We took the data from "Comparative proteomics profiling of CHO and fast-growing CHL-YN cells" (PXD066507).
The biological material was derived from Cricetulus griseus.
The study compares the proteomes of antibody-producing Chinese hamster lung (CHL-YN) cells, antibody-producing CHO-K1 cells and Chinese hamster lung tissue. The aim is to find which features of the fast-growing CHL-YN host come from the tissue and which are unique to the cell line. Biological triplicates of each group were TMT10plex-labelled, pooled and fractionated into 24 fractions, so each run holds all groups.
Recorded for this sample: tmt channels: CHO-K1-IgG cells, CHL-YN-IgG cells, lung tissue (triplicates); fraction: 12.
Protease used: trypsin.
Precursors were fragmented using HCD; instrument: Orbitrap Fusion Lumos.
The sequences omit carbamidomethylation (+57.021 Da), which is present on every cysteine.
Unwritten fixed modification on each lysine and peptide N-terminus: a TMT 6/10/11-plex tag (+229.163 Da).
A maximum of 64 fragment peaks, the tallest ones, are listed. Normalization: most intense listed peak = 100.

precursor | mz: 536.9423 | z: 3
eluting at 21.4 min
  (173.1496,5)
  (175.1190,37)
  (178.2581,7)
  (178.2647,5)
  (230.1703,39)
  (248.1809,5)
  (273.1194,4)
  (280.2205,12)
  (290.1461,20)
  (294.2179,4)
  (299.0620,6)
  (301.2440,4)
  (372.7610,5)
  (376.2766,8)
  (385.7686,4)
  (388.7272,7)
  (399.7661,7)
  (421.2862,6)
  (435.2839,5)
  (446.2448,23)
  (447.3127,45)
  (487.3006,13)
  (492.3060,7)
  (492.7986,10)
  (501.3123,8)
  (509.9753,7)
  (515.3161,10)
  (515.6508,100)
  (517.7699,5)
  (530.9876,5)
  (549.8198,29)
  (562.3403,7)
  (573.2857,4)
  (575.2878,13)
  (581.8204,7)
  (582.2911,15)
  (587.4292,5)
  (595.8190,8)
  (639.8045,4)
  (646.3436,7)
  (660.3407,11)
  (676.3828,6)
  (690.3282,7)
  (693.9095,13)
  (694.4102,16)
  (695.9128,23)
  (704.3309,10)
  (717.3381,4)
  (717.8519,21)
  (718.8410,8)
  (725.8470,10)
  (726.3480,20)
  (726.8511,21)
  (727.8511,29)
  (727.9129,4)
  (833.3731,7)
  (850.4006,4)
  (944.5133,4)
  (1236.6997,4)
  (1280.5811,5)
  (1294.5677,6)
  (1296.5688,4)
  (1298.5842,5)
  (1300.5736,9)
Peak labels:
m/z 175.1190: y1 +R
m/z 290.1461: y2 +D
m/z 388.7272: y4^2 +KE
m/z 517.7699: y6^2 +EE
m/z 582.2911: y7^2 +E
m/z 639.8045: y8^2 +D
m/z 446.2448: b2 +TD
m/z 575.2878: b3 +E
m/z 704.3309: b4 +E
m/z 833.3731: b5 +E
m/z 595.8190: b6^2 +K
m/z 660.3407: b7^2 +E
m/z 717.8519: b8^2 +D
m/z 273.1194: y2-NH3
m/z 573.2857: y7-H2O^2
m/z 230.1703: cleaved tag
Sequence: TDEEEKEDR
How sure: very high
PTMs: only the fixed ones
Calculated mass: 1607.8044 Da
Matched intensity: 29%
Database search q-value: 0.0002
Measured neutral mass: 1607.805 Da
Order taken from the database: none